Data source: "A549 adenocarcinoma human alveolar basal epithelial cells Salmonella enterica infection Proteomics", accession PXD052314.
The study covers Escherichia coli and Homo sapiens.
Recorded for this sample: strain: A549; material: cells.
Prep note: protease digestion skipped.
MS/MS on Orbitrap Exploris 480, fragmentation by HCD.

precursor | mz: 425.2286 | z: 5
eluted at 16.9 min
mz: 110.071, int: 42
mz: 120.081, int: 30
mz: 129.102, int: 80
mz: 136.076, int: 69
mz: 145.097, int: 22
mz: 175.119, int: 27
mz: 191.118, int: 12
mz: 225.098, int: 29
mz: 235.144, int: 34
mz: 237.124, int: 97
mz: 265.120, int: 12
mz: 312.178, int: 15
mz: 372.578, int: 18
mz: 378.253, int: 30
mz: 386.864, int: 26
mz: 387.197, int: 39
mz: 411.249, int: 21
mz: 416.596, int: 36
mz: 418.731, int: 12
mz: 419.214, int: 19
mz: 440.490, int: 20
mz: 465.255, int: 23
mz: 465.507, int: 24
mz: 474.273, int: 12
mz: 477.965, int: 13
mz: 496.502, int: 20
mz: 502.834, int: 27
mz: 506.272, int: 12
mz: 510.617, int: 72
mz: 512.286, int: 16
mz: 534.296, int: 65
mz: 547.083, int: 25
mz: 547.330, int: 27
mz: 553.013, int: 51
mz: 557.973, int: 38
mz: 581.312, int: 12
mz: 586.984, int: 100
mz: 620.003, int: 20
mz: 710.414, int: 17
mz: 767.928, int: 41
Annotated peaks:
175.119 y1 +R
312.178 y2 +H
411.249 y3 +V
378.253 y9+++
416.596 y10+++ +D
710.414 y12++ +GD
767.928 y13++ +D
512.286 y13+++
557.973 y14+++ +H
586.984 y15+++ +S
620.003 y16+++ +V
265.120 b2 +TY
237.124 a2
225.098 internal SH
110.071 Imm-H
136.076 Imm-Y
Assignment: TYVSHDGDDKKRPVIVHR
Certainty: almost certain, 99%
Lower-ranked matches: n/a
Explained intensity: 47%
Bond coverage: 10 of 17
Protein: Threonine--tRNA ligase 1, cytoplasmic (TARS1, P26639)
Location: 574-591
Taxon: Homo sapiens
Stretches of unproven order: T1-Y2, G7-D8, K10-I15